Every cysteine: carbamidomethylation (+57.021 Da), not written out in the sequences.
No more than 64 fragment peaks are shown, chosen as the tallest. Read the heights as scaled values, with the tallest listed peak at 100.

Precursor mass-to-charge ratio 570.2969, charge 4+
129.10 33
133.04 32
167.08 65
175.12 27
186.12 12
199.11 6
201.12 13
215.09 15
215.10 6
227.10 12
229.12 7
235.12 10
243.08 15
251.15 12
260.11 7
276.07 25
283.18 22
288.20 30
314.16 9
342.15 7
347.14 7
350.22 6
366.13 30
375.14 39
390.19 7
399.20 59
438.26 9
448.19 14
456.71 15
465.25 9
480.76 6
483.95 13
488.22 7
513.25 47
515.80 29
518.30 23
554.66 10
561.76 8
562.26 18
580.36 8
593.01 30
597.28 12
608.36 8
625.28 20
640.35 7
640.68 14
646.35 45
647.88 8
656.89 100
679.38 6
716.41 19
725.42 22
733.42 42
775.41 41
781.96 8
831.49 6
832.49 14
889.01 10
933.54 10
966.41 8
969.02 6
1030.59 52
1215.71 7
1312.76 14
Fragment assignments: y1 = 175.12, y2 = 288.20, y4 = 518.30, y6 = 733.42, y7 = 832.49, y8 = 933.54, y9 = 1030.59, y9++ = 515.80, y11 = 1215.71, y11++ = 608.36, y12 = 1312.76, y12++ = 656.89, y12+++ = 438.26, y13++ = 725.42, y13+++ = 483.95, y14++ = 781.96, y15++ = 831.49, y15+++ = 554.66, y16++ = 889.01, y16+++ = 593.01, y17++ = 969.02, y17+++ = 646.35, y18+++ = 679.38, b2 = 243.08, b3 = 342.15, b8 = 966.41, y12-H2O++ = 647.88, y13-H2O++ = 716.41, a2 = 215.09, a3 = 314.16, internal GK = 186.12, internal PT = 199.11, internal TV = 201.12, internal DV = 215.10, internal HP = 235.12, internal LH = 251.15, internal VC = 260.11, internal CD = 276.07, internal PGK = 283.18, internal VLH = 350.22, internal VCD = 375.14, internal DVLH = 465.25, internal CDVL = 488.22, immonium C(cam) = 133.04
Top hit: (pyro)-QMVCDVLHPGKPTVSKTEIR
Confidence: 99%
Mods: cyclisation to pyroglutamate on the N-terminus
Elemental formula: C98H164N28O30S2
Theoretical neutral mass: 2277.1610 Da
Explained intensity: 65%
Backbone bonds with an ion: 15 of 19
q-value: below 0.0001
Protein: 40S ribosomal protein S24 (LOC113494829, A0A7E5VLP1)
Position in protein: 23-42
Organism: Trichoplusia ni
Neutral mass: 2277.158 Da

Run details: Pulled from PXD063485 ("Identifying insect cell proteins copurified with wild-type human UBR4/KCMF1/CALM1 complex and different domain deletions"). The biological source of the sample is Trichoplusia ni. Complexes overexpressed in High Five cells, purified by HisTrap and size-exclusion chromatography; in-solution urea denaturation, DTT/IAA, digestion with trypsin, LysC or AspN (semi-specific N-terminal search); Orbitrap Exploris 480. Conditions of this sample: strain: High Five cells; material: purified recombinant human UBR4/KCMF1/CALM1 complex with copurified insect proteins; extract: HisTrap affinity and size-exclusion purification. Cleavage enzyme: trypsin. Spectra were recorded on Orbitrap Exploris 480 using HCD fragmentation.